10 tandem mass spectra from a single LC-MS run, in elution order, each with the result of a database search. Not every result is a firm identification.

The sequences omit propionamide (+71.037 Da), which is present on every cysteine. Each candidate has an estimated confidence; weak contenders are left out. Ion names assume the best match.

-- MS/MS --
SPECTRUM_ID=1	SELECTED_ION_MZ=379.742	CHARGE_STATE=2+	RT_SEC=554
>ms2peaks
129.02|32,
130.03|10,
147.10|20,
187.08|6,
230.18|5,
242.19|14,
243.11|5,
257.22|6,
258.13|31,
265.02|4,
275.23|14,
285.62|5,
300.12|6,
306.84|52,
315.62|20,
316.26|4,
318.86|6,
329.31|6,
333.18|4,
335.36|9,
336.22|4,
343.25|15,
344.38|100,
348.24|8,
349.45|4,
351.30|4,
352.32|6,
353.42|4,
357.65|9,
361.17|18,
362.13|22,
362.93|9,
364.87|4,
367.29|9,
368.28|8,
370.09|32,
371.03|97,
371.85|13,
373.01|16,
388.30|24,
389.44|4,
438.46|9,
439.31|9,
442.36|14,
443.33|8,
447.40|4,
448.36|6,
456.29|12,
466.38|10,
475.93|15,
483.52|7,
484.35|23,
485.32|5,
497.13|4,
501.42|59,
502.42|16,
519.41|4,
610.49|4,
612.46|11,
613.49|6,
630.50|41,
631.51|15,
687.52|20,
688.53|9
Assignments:
ion	m/z
y1	147.10
y2	275.23
y3	388.30
y4	501.42
y5	630.50
y6	687.52
y6++	344.38
b2	129.02
b3	258.13
y2-H2O	257.22
b5-H2O	466.38
a3	230.18
a4	343.25
a5	456.29
b6++ or y5-H2O++	306.84
b5 or y4-NH3	484.35
b6 or y5-H2O	612.46
precursor-H2O++	371.03
y3 isotope	389.44
y4 isotope	502.42
y5 isotope	631.51
y6 isotope	688.53
Assignment: AGEILKK
Reliability: 95%
Elemental formula: C34H63N9O10
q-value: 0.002

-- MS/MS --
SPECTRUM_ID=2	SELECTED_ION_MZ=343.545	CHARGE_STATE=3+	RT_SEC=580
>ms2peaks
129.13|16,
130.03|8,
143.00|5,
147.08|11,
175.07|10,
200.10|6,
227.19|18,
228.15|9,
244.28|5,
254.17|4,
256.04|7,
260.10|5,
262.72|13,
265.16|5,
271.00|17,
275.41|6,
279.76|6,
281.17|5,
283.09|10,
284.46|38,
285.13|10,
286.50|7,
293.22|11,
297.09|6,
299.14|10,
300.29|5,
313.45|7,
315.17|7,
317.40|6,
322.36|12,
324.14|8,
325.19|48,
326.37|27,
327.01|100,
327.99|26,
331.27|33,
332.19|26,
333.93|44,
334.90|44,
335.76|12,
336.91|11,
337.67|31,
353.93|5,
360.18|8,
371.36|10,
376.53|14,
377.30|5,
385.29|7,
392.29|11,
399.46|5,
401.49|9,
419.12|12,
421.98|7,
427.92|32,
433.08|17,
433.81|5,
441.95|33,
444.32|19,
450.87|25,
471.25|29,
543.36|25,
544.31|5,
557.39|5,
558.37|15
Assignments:
ion	m/z
y1	175.07
y2	331.27
y3	444.32
y4	543.36
y6++	401.49
y7++	450.87
b5++	293.22
b7++	427.92
a2	200.10
precursor-H2O+++	337.67
y4 isotope	544.31
Assignment: KVEEVIRR
Reliability: 95%
Elemental formula: C44H81N15O13
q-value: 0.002

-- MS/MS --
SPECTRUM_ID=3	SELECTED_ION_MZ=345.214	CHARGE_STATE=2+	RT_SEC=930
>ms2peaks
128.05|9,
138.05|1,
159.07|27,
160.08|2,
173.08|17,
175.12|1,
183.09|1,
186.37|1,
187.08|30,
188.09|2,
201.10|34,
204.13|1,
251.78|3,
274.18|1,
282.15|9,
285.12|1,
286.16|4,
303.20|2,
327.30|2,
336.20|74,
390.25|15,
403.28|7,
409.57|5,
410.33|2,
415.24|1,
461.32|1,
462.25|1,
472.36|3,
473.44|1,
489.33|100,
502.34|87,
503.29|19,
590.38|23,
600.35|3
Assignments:
ion	m/z
y2	204.13
y3	303.20
y4	390.25
y5	489.33
y6	590.38
b2	201.10
y3-NH3	286.16
y5-NH3	472.36
b3-H2O	282.15
a2	173.08
y2-NH3 or y4-H2O++	187.08
precursor-H2O++	336.20
y5-NH3 isotope	473.44
Assignment: VTVSVGK
Reliability: 95%
Elemental formula: C30H56N8O10
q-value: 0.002

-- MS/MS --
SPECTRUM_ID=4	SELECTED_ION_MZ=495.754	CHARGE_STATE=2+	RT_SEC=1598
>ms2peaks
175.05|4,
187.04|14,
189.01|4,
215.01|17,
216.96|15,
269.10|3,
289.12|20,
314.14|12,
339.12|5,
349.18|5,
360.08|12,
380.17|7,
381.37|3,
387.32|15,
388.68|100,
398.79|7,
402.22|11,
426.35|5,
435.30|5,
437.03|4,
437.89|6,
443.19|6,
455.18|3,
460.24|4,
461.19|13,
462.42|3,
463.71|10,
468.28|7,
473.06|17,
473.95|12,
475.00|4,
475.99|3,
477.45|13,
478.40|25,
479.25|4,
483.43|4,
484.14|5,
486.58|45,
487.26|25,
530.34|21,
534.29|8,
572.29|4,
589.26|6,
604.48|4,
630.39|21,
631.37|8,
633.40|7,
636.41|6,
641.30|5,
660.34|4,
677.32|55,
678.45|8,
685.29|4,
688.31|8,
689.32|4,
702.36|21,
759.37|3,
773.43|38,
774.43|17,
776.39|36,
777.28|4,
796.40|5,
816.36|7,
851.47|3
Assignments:
ion	m/z
y1	175.05
y2	289.12
y3	402.22
y4	530.34
y5	677.32
y5++	339.12
y6	776.39
y6++	388.68
b2	215.01
b3	314.14
b4	461.19
b5	589.26
b6	702.36
b7	816.36
y5-NH3	660.34
y6-NH3	759.37
b4-H2O	443.19
b5-NH3	572.29
b6-NH3	685.29
a2	187.04
precursor-H2O++	486.58
y5 isotope	678.45
y6 isotope	777.28
Assignment: DVVM(+15.99)QLNR
Reliability: 98%
Elemental formula: C40H71N13O14S
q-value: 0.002

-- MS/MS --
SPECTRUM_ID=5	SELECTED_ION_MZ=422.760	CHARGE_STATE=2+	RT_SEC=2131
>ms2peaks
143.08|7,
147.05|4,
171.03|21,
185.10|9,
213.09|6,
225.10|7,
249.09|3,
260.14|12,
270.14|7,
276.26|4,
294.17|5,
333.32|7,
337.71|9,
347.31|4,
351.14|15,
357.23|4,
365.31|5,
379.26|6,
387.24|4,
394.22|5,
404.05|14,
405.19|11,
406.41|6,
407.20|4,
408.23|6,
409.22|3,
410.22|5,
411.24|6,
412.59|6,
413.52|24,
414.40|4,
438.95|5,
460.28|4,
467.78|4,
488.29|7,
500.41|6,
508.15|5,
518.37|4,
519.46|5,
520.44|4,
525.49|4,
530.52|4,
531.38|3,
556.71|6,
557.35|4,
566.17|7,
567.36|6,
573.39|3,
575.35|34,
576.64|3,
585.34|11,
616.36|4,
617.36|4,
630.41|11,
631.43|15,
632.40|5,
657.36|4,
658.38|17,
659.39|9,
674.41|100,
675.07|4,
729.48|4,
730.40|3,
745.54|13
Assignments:
ion	m/z
y1	147.05
y2	260.14
y4	488.29
y5	575.35
y6	674.41
y6++	337.71
y7	745.54
b2	171.03
b3	270.14
b6	585.34
y6-NH3	657.36
a2	143.08
precursor-H2O++	413.52
Assignment: VAVSIDIK
Reliability: 90%
Elemental formula: C38H69N9O12
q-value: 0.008

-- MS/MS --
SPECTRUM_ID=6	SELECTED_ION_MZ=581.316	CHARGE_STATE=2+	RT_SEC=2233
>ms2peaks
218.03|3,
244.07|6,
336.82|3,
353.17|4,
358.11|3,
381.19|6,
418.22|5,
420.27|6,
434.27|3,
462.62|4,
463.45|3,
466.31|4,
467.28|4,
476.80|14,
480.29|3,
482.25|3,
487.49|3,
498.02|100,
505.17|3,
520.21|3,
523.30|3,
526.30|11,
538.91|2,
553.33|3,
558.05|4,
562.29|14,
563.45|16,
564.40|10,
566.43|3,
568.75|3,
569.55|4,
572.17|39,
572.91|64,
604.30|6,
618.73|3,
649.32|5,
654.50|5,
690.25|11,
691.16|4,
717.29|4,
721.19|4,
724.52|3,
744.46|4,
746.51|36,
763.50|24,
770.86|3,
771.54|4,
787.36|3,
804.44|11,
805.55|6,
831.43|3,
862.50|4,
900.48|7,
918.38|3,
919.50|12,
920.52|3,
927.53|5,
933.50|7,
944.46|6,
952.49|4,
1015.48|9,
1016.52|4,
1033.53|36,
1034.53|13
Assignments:
ion	m/z
y4	418.22
y5	604.30
y7	804.44
y8	919.50
y9	1033.53
b3	358.11
b6	744.46
b7	831.43
b8	944.46
b9	1015.48
b8-NH3	927.53
precursor-H2O++	572.17
y7 isotope	805.55
y8 isotope	920.52
y9 isotope	1034.53
Assignment: KNDSLWSIAK
Reliability: 99%
Elemental formula: C52H84N14O16
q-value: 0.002

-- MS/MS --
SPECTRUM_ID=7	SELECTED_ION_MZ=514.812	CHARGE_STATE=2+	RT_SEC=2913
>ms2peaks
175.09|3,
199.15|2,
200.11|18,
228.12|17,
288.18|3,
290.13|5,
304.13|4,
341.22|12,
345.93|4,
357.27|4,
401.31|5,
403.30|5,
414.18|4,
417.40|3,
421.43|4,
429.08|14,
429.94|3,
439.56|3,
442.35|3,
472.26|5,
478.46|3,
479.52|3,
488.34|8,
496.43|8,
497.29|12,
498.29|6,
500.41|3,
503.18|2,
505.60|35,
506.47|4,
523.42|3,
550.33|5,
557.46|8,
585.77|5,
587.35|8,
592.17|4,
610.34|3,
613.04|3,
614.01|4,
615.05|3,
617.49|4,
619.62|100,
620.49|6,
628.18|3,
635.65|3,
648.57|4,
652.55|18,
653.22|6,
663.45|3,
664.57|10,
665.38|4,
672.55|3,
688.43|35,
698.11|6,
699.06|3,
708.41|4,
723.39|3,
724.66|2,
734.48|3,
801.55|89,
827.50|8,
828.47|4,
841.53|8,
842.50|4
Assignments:
ion	m/z
y3	357.27
y4	488.34
y5	587.35
y6	688.43
y7	801.55
b2	228.12
b3	341.22
b4	442.35
b5-H2O	523.42
a2	200.11
precursor-H2O++	505.60
Assignment: NIITVMPLK
Reliability: 65%

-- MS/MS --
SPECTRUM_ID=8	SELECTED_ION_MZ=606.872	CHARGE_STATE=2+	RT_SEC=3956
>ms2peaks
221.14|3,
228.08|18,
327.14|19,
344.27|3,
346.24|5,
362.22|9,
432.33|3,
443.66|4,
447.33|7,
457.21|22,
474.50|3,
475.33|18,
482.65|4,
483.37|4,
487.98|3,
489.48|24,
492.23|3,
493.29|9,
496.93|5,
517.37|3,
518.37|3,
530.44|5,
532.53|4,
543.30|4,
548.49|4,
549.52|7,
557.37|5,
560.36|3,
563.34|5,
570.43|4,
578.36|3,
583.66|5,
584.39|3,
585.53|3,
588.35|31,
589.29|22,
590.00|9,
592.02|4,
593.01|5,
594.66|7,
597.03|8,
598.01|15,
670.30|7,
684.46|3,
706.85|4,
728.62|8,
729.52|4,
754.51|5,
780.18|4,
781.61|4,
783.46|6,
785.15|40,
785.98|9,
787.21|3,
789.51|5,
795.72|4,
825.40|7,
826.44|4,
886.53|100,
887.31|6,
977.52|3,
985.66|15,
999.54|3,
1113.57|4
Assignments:
ion	m/z
y4	432.33
y5	563.34
y7	789.51
y8	886.53
y9	985.66
y9++	493.29
b2	228.08
b3	327.14
b7	781.61
b9-H2O	977.52
precursor-H2O++	598.01
Assignment: INVPILMLTAK
Reliability: 70%

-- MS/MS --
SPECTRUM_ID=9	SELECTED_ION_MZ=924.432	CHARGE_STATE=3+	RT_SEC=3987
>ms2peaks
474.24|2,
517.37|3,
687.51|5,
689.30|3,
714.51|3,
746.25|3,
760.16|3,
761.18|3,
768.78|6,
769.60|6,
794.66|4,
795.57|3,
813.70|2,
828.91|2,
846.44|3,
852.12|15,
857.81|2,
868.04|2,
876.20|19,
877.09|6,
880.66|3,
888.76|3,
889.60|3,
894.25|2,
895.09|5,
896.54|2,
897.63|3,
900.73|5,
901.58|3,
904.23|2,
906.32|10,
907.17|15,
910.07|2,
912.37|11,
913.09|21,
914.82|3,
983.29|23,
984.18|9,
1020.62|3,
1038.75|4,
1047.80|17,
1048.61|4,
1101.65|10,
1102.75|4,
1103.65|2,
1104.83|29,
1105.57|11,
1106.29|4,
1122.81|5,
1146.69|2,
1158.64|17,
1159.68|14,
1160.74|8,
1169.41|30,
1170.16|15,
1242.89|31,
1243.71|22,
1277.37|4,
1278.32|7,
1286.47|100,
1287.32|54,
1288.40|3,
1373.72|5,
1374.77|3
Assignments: none
Assignment: unidentified

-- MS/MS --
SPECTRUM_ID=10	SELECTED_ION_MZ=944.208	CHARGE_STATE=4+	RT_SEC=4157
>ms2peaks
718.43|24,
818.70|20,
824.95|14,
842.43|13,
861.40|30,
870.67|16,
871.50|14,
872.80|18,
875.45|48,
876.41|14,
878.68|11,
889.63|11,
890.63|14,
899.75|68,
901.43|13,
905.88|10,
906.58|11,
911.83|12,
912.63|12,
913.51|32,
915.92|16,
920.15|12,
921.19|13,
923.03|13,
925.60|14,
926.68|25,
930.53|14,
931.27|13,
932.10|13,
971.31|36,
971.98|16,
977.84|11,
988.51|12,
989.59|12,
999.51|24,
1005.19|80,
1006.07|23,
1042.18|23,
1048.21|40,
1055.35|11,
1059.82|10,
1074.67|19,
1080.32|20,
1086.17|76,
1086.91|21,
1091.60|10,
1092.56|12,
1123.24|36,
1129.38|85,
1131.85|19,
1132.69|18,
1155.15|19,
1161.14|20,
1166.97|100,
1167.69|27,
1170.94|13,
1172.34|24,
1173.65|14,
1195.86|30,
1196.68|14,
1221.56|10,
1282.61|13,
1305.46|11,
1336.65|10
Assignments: none
Assignment: no confident match

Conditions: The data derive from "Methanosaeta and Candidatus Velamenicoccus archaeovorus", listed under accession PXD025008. The sample: run type: fraction series; organism: Methanosaeta and Candidatus Velamenicoccus archaeovorus (enrichment culture); material: cells; medium: methanogenic medium with limonene as carbon source; extract: 10 000 S pellet (10kS cells); fraction: gel slice 10. The enzyme used for digestion was trypsin. Precursors were fragmented using CID; instrument: LTQ Orbitrap Velos. Low-resolution MS/MS; allow 0.5 m/z on fragment masses.